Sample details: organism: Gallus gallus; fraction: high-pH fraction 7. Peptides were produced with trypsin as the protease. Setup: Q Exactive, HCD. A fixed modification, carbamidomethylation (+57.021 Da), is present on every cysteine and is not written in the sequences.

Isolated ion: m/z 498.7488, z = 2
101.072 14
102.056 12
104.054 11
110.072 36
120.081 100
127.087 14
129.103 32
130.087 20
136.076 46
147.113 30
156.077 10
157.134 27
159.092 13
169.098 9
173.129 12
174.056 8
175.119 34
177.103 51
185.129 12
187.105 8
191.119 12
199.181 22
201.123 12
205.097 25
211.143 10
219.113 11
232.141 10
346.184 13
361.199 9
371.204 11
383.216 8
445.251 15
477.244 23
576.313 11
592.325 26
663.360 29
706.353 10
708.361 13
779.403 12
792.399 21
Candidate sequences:
  GFEAFVNGR | 0.99
Modifications: none
Chemical formula: C45H65N13O13
Monoisotopic mass: 995.4825 Da
Bonds covered: 7 of 8
From protein: Poly [ADP-ribose] polymerase (PARP4, A0A8V0XGA9)
Cleavage: one end was not made by the enzyme
Peak assignments: {"102.056": "imm(E)", "120.081": "imm(F)", "175.119": "y1", "177.103": "a2", "191.119": "internal-AF-CO", "205.097": "b2", "219.113": "internal-AF", "232.141": "y2", "346.184": "y3", "445.251": "y4", "592.325": "y5", "663.360": "y6", "792.399": "y7"}